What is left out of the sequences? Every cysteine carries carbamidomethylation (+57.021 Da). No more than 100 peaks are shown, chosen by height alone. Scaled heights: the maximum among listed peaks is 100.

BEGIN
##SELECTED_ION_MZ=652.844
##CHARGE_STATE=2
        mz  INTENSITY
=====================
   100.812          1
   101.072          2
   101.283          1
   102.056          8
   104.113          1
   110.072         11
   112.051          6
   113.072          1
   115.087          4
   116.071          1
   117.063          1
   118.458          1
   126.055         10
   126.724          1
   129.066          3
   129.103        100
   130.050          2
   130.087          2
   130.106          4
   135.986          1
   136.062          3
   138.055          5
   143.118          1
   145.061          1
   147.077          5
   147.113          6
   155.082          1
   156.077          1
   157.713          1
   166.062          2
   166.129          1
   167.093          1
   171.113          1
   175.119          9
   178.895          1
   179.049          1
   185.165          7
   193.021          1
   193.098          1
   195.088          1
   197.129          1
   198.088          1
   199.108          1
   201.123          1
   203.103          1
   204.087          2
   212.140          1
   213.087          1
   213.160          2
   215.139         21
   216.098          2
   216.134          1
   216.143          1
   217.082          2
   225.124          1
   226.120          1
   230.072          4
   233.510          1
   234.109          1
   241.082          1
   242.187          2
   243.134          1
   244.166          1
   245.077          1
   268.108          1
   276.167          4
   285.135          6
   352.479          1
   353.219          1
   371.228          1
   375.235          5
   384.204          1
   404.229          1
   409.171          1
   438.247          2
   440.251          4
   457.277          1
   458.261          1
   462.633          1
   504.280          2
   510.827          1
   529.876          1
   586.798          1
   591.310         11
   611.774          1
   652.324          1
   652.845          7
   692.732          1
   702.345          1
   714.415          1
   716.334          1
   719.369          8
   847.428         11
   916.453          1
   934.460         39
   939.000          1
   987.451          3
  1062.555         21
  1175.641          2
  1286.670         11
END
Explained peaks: 101.072 -> Q immonium | 102.056 -> a1 | 175.119 -> y1 | 198.088 -> internal-SQ-H2O | 201.123 -> internal-VT | 215.139 -> a2 | 216.098 -> internal-SQ | 216.134 -> internal-KS | 216.143 -> a2 isotope | 217.082 -> internal-SE | 225.124 -> b2-H2O | 242.187 -> internal-IK | 243.134 -> b2 | 276.167 -> y2 | 353.219 -> b3-H2O | 371.228 -> b3 | 375.235 -> y3 | 440.251 -> b4-H2O | 457.277 -> internal-IKSQ | 458.261 -> b4 | 504.280 -> y4 | 591.310 -> y5 | 652.845 -> precursor^2 | 702.345 -> y6-NH3 | 719.369 -> y6 | 847.428 -> y7 | 916.453 -> y8-H2O | 934.460 -> y8 | 1062.555 -> y9 | 1175.641 -> y10
Top hit: EIKSQQSEVTR (99%)
Modified residues: none
Chemical formula: C53H93N17O21
Theoretical neutral mass: 1303.6732 Da
Explained intensity: 42%
Bonds covered: 10 of 10
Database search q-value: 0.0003
Protein: SH3 domain-binding glutamic acid-rich-like protein 3 (Sh3bgrl3, Q91VW3)
Position in protein: 16-26
Precursor neutral mass: 1303.673 Da
Residues the ladder does not order: none

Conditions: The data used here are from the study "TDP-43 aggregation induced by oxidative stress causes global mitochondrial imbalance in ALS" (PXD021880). The sample was prepared from Mus musculus. The protein sample was treated with trypsin for digestion. Note that the instrument was Q Exactive HF. Processing: isotope clusters collapsed and converted to charge 1; other peaks left as measured.